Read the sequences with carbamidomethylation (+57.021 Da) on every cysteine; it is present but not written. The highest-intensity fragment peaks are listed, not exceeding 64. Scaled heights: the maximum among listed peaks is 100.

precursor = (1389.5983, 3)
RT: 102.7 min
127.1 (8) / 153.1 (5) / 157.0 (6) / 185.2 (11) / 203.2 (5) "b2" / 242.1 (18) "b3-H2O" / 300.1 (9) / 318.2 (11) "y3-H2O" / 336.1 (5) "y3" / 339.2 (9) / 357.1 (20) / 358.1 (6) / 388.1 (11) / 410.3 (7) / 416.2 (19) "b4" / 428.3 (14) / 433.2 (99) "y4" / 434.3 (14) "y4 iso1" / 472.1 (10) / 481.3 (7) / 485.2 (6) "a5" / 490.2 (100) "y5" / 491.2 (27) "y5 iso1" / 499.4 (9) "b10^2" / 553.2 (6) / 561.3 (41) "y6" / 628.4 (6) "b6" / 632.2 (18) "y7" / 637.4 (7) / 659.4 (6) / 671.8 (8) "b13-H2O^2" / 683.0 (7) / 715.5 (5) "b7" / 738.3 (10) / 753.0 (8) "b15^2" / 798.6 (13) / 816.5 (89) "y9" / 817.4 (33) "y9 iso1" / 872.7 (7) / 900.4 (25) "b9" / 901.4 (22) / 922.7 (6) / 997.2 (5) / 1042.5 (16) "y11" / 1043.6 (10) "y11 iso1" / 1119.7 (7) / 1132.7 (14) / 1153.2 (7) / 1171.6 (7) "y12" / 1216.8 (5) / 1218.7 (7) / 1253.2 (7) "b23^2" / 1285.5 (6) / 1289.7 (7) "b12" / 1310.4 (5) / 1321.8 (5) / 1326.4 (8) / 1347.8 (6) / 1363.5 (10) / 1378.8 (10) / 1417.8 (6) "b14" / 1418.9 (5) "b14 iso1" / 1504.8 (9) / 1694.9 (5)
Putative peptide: AMGRPDSANPYEAGSQESLDWLEGFTADEPEPSAAGPSDD
Chance of being right: 90%
Calculated monoisotopic mass: 4165.7607 Da
Precursor mass error: +3.0 ppm
Matched intensity: 66%
Backbone bonds with an ion: 18 of 39
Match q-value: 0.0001
Protein's organism: Methylorubrum extorquens

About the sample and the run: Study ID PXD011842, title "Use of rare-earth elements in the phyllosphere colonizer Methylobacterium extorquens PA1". Sample origin: Methylorubrum extorquens PA1. Sample conditions: strain: PA1; material: bacterial cells; setting: in planta (Arabidopsis thaliana phyllosphere). Protease used: trypsin. The peptide ions were fragmented by HCD; the mass spectrometer was Orbitrap Fusion. Fragment m/z values are accurate only to about 0.5.